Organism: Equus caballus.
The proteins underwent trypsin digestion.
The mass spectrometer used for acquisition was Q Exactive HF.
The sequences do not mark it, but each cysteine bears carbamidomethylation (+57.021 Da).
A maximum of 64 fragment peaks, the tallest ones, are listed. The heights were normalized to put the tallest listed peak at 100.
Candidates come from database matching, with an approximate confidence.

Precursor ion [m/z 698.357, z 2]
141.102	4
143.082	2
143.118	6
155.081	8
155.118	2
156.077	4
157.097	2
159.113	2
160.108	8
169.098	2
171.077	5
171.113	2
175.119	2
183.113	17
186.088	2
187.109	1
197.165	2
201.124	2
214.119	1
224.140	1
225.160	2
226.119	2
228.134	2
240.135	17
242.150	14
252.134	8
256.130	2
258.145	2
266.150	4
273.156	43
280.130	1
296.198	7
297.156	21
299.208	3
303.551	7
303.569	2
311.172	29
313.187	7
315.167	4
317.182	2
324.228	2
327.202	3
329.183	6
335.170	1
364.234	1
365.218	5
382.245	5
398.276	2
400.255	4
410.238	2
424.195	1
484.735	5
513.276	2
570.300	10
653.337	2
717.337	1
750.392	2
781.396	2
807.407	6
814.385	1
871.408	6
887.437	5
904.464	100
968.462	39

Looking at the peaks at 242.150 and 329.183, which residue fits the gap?
Delta = 87.033; match: serine (S) (residue mass 87.032).

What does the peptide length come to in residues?
15 residues long.

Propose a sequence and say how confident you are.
{"AGISVPGPM[+15.9949]GPSGPR": "98%"}

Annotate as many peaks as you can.
904.46 is y10-CH4SO, 968.46 is y10, 311.17 is b4-H2O, 240.14 is internal GIS-H2O, 242.15 is b3, 570.30 is y6, 252.13 is internal PGP, 329.18 is b4, 807.41 is y9-CH4SO, 871.41 is y9, 484.74 is y10++, 258.15 is internal GIS, 750.39 is y8-CH4SO, 653.34 is y7-CH4SO, 410.24 is b5-H2O, 175.12 is y1, 513.28 is y5, 814.39 is y8, 224.14 is b3-H2O, 717.34 is y7

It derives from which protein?
Collagen type I alpha 1 chain (COL1A1, A0A9L0RB71), residues 164 to 178.

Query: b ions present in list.
b3 and b4.